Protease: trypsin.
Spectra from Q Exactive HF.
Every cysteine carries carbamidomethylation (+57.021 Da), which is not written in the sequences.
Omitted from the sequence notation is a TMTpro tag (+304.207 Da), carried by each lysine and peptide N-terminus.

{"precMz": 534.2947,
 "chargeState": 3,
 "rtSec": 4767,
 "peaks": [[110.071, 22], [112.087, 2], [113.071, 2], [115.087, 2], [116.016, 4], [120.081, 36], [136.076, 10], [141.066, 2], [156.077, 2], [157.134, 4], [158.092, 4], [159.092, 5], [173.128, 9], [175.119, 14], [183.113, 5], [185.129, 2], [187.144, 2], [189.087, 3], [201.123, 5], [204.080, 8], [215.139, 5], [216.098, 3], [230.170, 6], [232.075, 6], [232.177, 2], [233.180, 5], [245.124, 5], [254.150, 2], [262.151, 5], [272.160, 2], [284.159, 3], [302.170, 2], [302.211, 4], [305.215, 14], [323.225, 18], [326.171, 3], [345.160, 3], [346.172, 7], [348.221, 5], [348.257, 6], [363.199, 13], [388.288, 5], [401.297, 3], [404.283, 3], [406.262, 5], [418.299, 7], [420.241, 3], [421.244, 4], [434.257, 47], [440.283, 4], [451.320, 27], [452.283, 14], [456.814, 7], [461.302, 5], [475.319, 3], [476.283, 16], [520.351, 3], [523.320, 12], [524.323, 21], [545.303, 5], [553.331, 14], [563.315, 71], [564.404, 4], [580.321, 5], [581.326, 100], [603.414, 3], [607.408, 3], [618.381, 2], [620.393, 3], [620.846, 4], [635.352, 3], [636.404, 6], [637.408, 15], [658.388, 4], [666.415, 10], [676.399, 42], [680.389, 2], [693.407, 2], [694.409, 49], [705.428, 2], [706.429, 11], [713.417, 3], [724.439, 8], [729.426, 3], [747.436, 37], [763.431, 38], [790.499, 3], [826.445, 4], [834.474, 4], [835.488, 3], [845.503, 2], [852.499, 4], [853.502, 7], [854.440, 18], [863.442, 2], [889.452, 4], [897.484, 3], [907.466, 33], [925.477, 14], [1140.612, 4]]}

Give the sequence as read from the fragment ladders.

Precursor m/z 534.2947, charge 3+, neutral mass 1599.862 Da.

In the y series, reading runs from the C-terminus and begins at water plus a proton (19.018):
y1 175.119: +156.101 = R
y2 262.151: +87.032 = S
y3 363.199: +101.048 = T
y4 476.283: +113.084 = L/I
y5 563.315: +87.032 = S
y6 676.399: +113.084 = L/I
y7 747.436: +71.037 = A
y8 907.466: +160.030 = C(+57.02)
MH+ - last y ion: 693.40 = a stretch that the mass alone does not identify

b series, N-terminal residue first, counted from a proton (1.007):
b1 434.257: +433.250 = E with the terminal +304.21
b2 581.326: +147.069 = F
b3 694.409: +113.083 = L/I
b4 854.440: +160.031 = C(+57.02)
b5 925.477: +71.037 = A

Assigned peptide EFICALSITSR, theoretical mass 1599.862 Da. Caveat: nothing in these steps tells L from I.

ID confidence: firm
Annotated peaks:
| m/z | ion |
|---|---|
| 581.33 | b2 |
| 563.32 | y5 |
| 694.41 | b3 |
| 434.26 | b1 |
| 676.40 | y6 |
| 747.44 | y7 |
| 120.08 | imm. F |
| 907.47 | y8 |
| 854.44 | b4 |
| 476.28 | y4 |
| 553.33 | a2 |
| 925.48 | b5 |
| 305.22 | tag ion |
| 175.12 | y1 |
| 363.20 | y3 |
| 666.42 | a3 |
| 173.13 | int. LS-CO |
| 204.08 | int. CA-CO |
| 346.17 | y3-NH3 |
| 232.08 | int. CA |
| 545.30 | y5-H2O |
| 262.15 | y2 |
| 245.12 | y2-NH3 |
| 406.26 | a1 |
| 201.12 | int. LS |
| 183.11 | int. LS-H2O |
| 215.14 | int. IT |
| 889.45 | y8-H2O |
| 658.39 | y6-H2O |
| 158.09 | y1-NH3 |
| 826.45 | a4 |
| 157.13 | int. AL-CO |
| 897.48 | a5 |
| 345.16 | int. ICA |
| 729.43 | y7-H2O |
| 189.09 | int. TS |
| 284.16 | int. SIT-H2O |
| 302.17 | int. SIT |
| 272.16 | int. ALS |
| 187.14 | int. IT-CO |
| 254.15 | int. ALS-H2O |
| 112.09 | imm. R-NH3 |
| 185.13 | int. AL |